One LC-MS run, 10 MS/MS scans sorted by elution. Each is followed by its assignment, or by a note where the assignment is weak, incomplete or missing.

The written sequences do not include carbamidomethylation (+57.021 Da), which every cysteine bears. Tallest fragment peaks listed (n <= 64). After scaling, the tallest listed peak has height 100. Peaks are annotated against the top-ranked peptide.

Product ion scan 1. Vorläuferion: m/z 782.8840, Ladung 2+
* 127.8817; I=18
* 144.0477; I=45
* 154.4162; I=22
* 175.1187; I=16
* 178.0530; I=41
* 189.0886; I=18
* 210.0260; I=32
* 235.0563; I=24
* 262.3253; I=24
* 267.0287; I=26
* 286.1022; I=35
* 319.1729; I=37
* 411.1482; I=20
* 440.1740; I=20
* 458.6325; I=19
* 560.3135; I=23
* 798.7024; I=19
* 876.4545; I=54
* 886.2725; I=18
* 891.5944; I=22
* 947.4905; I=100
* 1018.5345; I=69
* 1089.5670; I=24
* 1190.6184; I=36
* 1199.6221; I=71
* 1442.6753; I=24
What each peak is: 175.12 [y1], 319.17 [y3], 560.31 [y6], 876.45 [y9], 947.49 [y10], 1018.53 [y11], 1089.57 [y12], 1190.62 [y13], 286.10 [b3-H2O], 189.09 [a2]
Candidate: SESATAAASQTAGISGR 99%
Formula: C61H105N21O27
Calculated monoisotopic mass: 1563.7489 Da
Share of listed intensity explained: 48%

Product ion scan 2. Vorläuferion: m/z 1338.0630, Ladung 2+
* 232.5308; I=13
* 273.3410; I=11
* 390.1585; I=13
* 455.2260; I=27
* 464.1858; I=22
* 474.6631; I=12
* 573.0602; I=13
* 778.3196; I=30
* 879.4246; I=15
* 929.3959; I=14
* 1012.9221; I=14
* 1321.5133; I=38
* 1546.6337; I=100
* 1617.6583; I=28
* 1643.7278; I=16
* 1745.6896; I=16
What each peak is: 464.19 [y3], 778.32 [y7], 1321.51 [y12], 1546.63 [y14], 1617.66 [y15], 1745.69 [y16], 929.40 [b11], 455.23 [internal-PGSNV]
Candidate: SGSAGDPGSNVQAPQPMEGEGAADECR with an M+1 precursor 60%

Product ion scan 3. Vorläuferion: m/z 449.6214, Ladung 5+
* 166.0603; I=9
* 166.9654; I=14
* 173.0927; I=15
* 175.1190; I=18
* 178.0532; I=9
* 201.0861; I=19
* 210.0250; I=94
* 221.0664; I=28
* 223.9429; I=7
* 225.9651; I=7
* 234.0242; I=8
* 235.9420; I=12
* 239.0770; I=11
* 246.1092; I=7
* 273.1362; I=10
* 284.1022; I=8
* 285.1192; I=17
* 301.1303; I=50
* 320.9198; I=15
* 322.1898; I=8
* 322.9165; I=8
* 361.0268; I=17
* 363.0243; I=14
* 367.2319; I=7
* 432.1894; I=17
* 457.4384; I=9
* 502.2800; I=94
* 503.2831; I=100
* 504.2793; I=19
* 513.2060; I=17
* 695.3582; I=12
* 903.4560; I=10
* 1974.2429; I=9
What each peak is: 175.12 [y1], 322.19 [y2], 695.36 [y5], 903.46 [y7], 301.13 [b2], 513.21 [b4], 273.14 [a2]
Candidate: YHPDVAEEAQKAHAEMLFR with an M+2 precursor 90%
Formula: C99H148N28O30S
Calculated monoisotopic mass: 2241.0637 Da
Share of listed intensity explained: 18%

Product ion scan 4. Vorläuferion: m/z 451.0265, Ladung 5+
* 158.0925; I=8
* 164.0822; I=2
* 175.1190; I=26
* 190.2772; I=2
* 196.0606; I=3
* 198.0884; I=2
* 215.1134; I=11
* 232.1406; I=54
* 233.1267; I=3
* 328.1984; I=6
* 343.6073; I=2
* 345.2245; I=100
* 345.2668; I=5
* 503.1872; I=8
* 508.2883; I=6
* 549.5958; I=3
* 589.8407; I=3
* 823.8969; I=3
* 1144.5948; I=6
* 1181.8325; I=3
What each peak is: 175.12 [y1], 232.14 [y2], 345.22 [y3], 508.29 [y4], 1144.59 [b10], 549.60 [b14³⁺], 158.09 [y1-NH3], 215.11 [y2-NH3], 328.20 [y3-NH3], 503.19 [internal-HSYD]
Candidate: N[Deamidated]GHRVTHDLIHSYDPYIGR 60%

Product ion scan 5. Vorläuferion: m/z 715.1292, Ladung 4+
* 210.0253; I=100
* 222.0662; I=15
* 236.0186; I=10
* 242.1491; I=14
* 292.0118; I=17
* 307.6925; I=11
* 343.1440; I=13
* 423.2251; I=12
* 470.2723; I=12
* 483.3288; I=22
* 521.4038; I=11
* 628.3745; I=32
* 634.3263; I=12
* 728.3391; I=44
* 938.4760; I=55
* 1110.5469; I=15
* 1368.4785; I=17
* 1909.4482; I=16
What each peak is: 728.34 [y6], 938.48 [y8], 1110.55 [y10], 483.33 [b4]
Candidate: KIQLPYKNGAGAFVCVTAPLPSHMEK with an M+1 precursor 60%

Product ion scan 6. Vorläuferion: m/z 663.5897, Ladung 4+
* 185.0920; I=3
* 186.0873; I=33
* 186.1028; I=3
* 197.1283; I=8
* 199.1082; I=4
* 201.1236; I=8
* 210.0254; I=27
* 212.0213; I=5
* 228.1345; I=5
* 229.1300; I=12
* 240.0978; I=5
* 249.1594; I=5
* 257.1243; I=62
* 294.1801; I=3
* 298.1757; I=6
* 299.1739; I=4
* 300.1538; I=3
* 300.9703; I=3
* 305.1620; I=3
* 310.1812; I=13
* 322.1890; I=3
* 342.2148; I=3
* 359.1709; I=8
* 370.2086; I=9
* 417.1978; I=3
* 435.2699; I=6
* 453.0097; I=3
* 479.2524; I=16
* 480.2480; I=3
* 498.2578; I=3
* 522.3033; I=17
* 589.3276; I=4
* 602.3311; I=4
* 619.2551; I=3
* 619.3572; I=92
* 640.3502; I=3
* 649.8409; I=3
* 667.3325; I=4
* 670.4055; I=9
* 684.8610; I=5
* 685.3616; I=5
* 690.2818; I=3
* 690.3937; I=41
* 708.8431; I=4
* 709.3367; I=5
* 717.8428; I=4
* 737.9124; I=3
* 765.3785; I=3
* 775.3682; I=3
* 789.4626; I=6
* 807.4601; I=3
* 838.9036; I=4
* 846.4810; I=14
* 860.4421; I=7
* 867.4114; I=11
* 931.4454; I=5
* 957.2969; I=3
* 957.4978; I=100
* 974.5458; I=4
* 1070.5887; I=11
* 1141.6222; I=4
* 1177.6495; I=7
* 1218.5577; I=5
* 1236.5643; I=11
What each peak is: 322.19 [y2], 435.27 [y3], 522.30 [y4], 619.36 [y5], 310.18 [y5²⁺], 690.39 [y6], 789.46 [y7], 846.48 [y8], 974.55 [y10], 201.12 [b2], 417.20 [b4], 667.33 [b6], 867.41 [b8], 1236.56 [b11], 717.84 [b13²⁺], 838.90 [b15²⁺], 931.45 [b18²⁺], 305.16 [y2-NH3], 602.33 [y5-NH3], 957.50 [y10-NH3], 479.25 [y10-NH3²⁺], 1218.56 [b11-H2O], 708.84 [b13-H2O²⁺], 765.38 [b14-H2O²⁺], 185.09 [internal-PS], 186.09 [internal-GAG], 199.11 [internal-TP], 228.13 [internal-AGV], 298.18 [internal-PSL], 299.17 [internal-AGVA], 300.15 [internal-TPT], 498.26 [internal-PTIEG]
Candidate: TVTDLHAEHMTPTIEGAGVAPSLFR with an M+1 precursor 99%
Formula: C116H184N32O37S
Calculated monoisotopic mass: 2649.3221 Da
Share of listed intensity explained: 65%

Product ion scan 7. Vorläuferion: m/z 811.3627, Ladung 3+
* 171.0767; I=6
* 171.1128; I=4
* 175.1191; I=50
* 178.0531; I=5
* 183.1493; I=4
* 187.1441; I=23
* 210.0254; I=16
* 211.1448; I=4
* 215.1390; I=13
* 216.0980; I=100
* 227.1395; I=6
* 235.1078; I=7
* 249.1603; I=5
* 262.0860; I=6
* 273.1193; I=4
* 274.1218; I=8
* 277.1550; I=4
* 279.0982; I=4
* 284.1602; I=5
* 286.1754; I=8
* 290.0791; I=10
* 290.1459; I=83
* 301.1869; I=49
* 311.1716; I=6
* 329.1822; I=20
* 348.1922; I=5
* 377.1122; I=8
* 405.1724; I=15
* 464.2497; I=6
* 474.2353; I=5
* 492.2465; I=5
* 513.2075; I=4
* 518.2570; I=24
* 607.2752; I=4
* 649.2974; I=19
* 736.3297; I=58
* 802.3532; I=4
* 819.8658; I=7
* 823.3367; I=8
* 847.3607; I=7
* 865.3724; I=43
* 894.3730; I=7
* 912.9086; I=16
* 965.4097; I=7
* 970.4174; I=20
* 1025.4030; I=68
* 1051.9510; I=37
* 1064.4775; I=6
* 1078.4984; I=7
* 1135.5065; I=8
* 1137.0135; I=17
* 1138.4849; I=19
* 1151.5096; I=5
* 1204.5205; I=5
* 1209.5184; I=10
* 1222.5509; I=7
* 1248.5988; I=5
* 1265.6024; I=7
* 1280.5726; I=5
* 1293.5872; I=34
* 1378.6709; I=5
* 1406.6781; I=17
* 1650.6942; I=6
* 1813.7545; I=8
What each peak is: 175.12 [y1], 290.15 [y2], 405.17 [y3], 518.26 [y4], 649.30 [y5], 736.33 [y6], 865.37 [y7], 1025.40 [y8], 513.21 [y8²⁺], 1138.48 [y9], 1209.52 [y10], 1280.57 [y11], 819.87 [y14²⁺], 912.91 [y15²⁺], 970.42 [y16²⁺], 1051.95 [y17²⁺], 216.10 [b3], 329.18 [b4], 492.25 [b5], 607.28 [b6], 1151.51 [b10], 1222.55 [b11], 1293.59 [b12], 1406.68 [b13], 273.12 [y2-NH3], 847.36 [y7-H2O], 311.17 [b4-H2O], 474.24 [b5-H2O], 301.19 [a4], 464.25 [a5], 1378.67 [a13], 171.11 [internal-GL], 249.16 [internal-LY-CO], 262.09 [internal-CE-CO], 274.12 [internal-LC], 277.16 [internal-LY], 279.10 [internal-YD], 290.08 [internal-CE], 377.11 [internal-CES]
Candidate: SAGLYDWSRDAALCESMLDDR with an M+1 precursor 99%
Formula: C101H155N29O37S2
Calculated monoisotopic mass: 2430.0580 Da
Share of listed intensity explained: 80%

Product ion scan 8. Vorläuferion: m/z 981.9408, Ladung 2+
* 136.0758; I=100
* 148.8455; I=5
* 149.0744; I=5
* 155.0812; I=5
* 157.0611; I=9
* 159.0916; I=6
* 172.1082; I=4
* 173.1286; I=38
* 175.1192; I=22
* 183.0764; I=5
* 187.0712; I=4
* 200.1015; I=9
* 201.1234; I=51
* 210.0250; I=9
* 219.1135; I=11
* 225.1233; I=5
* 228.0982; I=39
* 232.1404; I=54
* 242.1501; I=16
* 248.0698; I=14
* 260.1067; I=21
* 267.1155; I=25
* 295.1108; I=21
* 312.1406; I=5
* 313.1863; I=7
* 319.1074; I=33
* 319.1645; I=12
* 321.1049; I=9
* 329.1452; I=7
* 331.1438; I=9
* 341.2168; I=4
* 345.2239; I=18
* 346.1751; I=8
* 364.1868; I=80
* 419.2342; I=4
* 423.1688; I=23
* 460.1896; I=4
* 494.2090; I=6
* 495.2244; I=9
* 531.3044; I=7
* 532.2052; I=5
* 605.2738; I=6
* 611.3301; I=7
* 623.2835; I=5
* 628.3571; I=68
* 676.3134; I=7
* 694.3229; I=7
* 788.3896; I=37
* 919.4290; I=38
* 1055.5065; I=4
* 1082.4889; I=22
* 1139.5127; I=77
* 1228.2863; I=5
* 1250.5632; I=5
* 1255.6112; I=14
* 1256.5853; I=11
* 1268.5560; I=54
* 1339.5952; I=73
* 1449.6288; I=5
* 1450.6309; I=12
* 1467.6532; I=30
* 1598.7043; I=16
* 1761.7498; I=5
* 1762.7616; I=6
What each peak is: 175.12 [y1], 232.14 [y2], 345.22 [y3], 531.30 [y4], 628.36 [y5], 788.39 [y6], 919.43 [y7], 1082.49 [y8], 1139.51 [y9], 1268.56 [y10], 1339.60 [y11], 1467.65 [y12], 1598.70 [y13], 1761.75 [y14], 201.12 [b2], 364.19 [b3], 495.22 [b4], 623.28 [b5], 694.32 [b6], 611.33 [y5-NH3], 1449.63 [y12-H2O], 1450.63 [y12-NH3], 346.18 [b3-H2O], 605.27 [b5-H2O], 676.31 [b6-H2O], 173.13 [a2], 172.11 [internal-QA-CO], 187.07 [internal-EG], 200.10 [internal-QA], 260.11 [internal-MQ], 267.12 [internal-YM-CO], 295.11 [internal-YM], 329.15 [internal-QAE], 331.14 [internal-MQA], 423.17 [internal-YMQ], 460.19 [internal-MQAE], 494.21 [internal-YMQA], 136.08 [immonium Y], 159.09 [immonium W], 1762.76 [y14 M+1]
Candidate: SIYMQAEGYMCPWLGR with an M+1 precursor 99%
Formula: C87H128N22O24S3
Calculated monoisotopic mass: 1960.8634 Da
Share of listed intensity explained: 80%

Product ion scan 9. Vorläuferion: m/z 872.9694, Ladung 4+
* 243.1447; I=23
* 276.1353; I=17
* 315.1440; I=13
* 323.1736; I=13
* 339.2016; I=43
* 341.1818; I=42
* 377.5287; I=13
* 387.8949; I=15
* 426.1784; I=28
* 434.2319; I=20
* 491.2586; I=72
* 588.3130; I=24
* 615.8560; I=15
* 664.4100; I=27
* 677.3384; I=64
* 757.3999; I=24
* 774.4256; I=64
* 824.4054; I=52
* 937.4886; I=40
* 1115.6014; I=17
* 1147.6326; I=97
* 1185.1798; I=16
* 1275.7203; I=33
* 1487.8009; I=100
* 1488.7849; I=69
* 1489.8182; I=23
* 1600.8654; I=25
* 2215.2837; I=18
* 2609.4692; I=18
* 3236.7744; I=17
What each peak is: 434.23 [y4], 491.26 [y5], 677.34 [y6], 824.41 [y7], 937.49 [y8], 1147.63 [y10], 1275.72 [y11], 1487.80 [y13], 243.14 [b2], 774.43 [b6], 757.40 [b6-NH3], 276.14 [internal-QF], 315.14 [internal-QW], 339.20 [internal-PQL], 341.18 [internal-PDK]
Candidate: NKKQFQPQLFGQQWQLPDKPLLFWGTGTR with an M+2 precursor 90%
Formula: C164H244N44O41
Calculated monoisotopic mass: 3485.8361 Da
Share of listed intensity explained: 68%

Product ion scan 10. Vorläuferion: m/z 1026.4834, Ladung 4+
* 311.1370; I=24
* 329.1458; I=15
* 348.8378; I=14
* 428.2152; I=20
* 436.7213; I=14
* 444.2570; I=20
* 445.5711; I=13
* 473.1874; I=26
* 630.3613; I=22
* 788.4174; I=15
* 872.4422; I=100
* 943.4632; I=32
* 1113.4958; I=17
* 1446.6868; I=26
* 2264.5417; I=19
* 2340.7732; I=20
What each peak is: 872.44 [y8], 436.72 [y8²⁺], 943.46 [y9], 473.19 [b4], 1113.50 [b8], 428.22 [y8-NH3²⁺], 329.15 [internal-PGSS]
Candidate: DVEEYYKWPGSSTGGAESASVYDHTVVELAPGVYSGHR with an M+3 precursor 60%

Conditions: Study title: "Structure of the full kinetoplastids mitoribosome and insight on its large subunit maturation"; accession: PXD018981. Organisms in this study: Leishmania tarentolae and Trypanosoma cruzi cruzi. Enzymatic digestion was performed using trypsin. Data were collected with HCD fragmentation on Q Exactive.